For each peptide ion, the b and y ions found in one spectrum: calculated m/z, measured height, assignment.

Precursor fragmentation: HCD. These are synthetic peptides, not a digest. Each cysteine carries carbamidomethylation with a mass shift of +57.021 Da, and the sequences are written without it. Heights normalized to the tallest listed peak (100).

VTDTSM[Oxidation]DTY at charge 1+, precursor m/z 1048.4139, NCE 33
<pre>
182.081	19 = y1
201.123	56 = b2
283.129	35 = y2
316.150	33 = b3
417.198	100 = b4
504.230	26 = b5
545.191	48 = y4
632.223	19 = y5
651.265	23 = b6
766.292	59 = b7
867.340	30 = b8
</pre>

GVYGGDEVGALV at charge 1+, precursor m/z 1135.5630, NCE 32
<pre>
157.097	8 = b2
231.170	20 = y2
320.160	25 = b3
359.229	8 = y4
377.182	24 = b4
434.203	12 = b5
458.297	11 = y5
549.230	32 = b6
678.273	100 = b7
777.341	39 = b8
834.363	32 = b9
905.400	53 = b10
979.473	7 = y10
1018.484	17 = b11
</pre>

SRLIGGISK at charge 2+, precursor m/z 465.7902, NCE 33
<pre>
147.113	48 = y1
234.145	81 = y2
244.140	7 = b2
292.679	1 = b6^2
347.229	3 = y3
357.224	5 = b3
392.737	6 = b8^2
404.250	3 = y4
422.274	1 = y8^2
461.272	13 = y5
470.309	10 = b4
527.330	7 = b5
574.356	6 = y6
584.352	100 = b6
687.440	10 = y7
697.436	77 = b7
784.468	34 = b8
</pre>

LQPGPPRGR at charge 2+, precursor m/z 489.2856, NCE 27
<pre>
175.119	4 = y1
242.150	22 = b2
368.714	100 = y7^2
432.744	5 = y8^2
582.347	1 = y5
736.421	47 = y7
</pre>

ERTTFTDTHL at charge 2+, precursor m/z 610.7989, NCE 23
<pre>
269.161	23 = y2
286.151	3 = b2
370.208	63 = y3
468.227	1 = y8^2
476.722	2 = b8^2
485.235	4 = y4
488.246	1 = b4
545.252	100 = b9^2
546.278	23 = y9^2
586.283	5 = y5
635.315	3 = b5
733.352	3 = y6
736.362	3 = b6
834.399	1 = y7
851.389	71 = b7
935.447	6 = y8
952.437	37 = b8
1089.496	2 = b9
</pre>

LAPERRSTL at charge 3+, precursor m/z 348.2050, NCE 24
<pre>
132.102	1 = y1
185.128	6 = b2
233.150	1 = y2
316.696	5 = y5^2
381.217	1 = y6^2
405.733	1 = b7^2
429.743	100 = y7^2
456.257	1 = b8^2
465.262	41 = y8^2
476.283	1 = y4
</pre>

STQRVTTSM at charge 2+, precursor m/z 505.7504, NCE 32
<pre>
150.058	100 = y1
189.087	34 = b2
237.090	93 = y2
286.661	4 = b5^2
337.185	3 = b6^2
338.138	7 = y3
473.247	43 = b4
572.315	21 = b5
673.363	49 = b6
694.355	15 = y6
774.410	45 = b7
822.414	41 = y7
861.442	36 = b8
</pre>

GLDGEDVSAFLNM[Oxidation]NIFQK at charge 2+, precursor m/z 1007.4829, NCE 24
<pre>
147.113	16 = y1
171.113	7 = b2
275.171	15 = y2
286.140	11 = b3
422.240	53 = y3
535.324	8 = y4
587.231	29 = b6
649.367	14 = y5
686.299	49 = b7
773.331	15 = b8
796.402	21 = y6
844.368	13 = b9
910.445	64 = y7
991.437	16 = b10
1023.529	50 = y8
1104.521	11 = b11
1170.598	72 = y9
1241.635	38 = y10
1328.667	100 = y11
1427.735	20 = y12
1542.762	19 = y13
</pre>

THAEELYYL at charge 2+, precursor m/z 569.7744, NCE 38
<pre>
132.102	41 = y1
239.114	76 = b2
295.165	48 = y2
310.151	48 = b3
439.194	37 = b4
568.236	100 = b5
681.320	89 = b6
844.384	17 = b7
</pre>

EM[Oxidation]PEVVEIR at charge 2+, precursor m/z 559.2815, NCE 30
<pre>
175.119	4 = y1
277.085	17 = b2
288.203	9 = y2
417.246	7 = y3
421.243	41 = y7^2
494.760	2 = y8^2
503.181	1 = b4
516.314	15 = y4
615.382	18 = y5
744.425	8 = y6
841.478	100 = y7
988.513	2 = y8
</pre>